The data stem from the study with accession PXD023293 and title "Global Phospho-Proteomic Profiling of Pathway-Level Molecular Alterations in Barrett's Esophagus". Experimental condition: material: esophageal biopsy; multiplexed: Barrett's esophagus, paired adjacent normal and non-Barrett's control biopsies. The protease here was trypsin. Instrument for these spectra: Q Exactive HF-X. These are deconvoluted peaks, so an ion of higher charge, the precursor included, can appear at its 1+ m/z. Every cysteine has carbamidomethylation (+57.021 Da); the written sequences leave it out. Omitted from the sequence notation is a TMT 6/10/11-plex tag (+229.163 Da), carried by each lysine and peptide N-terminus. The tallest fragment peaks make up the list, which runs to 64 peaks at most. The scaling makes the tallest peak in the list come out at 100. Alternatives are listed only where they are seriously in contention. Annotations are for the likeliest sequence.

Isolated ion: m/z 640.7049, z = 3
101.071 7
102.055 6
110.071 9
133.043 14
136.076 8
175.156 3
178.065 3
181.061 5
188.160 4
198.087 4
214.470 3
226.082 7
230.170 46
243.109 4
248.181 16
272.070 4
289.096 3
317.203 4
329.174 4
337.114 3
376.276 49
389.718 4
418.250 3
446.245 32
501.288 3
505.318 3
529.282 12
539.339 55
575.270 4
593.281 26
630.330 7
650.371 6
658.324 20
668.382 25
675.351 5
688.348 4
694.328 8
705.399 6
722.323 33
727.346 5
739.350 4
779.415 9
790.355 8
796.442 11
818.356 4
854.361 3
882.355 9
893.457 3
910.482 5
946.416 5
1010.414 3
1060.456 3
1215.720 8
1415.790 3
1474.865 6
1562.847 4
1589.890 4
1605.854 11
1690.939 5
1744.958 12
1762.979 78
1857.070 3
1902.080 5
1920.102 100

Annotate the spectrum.
376.276 y1 | 505.318 y2 | 705.399 y4 | 1474.865 y9 | 1589.890 y10 | 446.245 b2 | 688.348 b4 | 1215.720 b7 | 1415.790 b9 | 418.250 a2 | 1920.102 precursor | 101.071 immonium Q | 102.055 immonium E | 230.170 cleaved tag

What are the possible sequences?
TDQNLGKAEEK, 0.99

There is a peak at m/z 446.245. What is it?
For m/z 446.245, the assignment is b2: the first 2 residues (TD), charge 1+.

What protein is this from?
Serine protease inhibitor Kazal-type 5 (SPINK5, Q9NQ38), residues 276 to 286.

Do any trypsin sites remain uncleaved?
Yes; the enzyme missed 1, after K7.